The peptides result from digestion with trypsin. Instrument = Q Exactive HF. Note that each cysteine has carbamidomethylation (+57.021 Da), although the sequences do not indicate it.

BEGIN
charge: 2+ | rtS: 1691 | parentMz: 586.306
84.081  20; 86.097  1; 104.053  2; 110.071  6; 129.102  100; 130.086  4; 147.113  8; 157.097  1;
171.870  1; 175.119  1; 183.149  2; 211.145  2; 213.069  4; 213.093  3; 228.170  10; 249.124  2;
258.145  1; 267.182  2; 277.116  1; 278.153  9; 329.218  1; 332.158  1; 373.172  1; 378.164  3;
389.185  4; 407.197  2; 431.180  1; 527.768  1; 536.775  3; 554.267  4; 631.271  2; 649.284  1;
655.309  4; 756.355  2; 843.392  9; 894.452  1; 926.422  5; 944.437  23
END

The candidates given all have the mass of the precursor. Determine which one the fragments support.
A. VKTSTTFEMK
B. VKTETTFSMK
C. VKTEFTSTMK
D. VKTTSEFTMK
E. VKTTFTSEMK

(A)

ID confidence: 99%
Assigned peaks: {"84.08": "imm K-NH3", "104.05": "imm M", "129.10": "y1-H2O", "130.09": "y1-NH3", "147.11": "y1", "211.15": "b2-NH3", "228.17": "b2", "278.15": "y2", "329.22": "b3", "378.16": "TFE internal", "389.19": "y3-H2O", "407.20": "y3", "527.77": "y9-H2O++", "536.78": "y9++", "554.27": "y4", "655.31": "y5", "756.36": "y6", "843.39": "y7", "894.45": "b8", "926.42": "y8-H2O", "944.44": "y8"}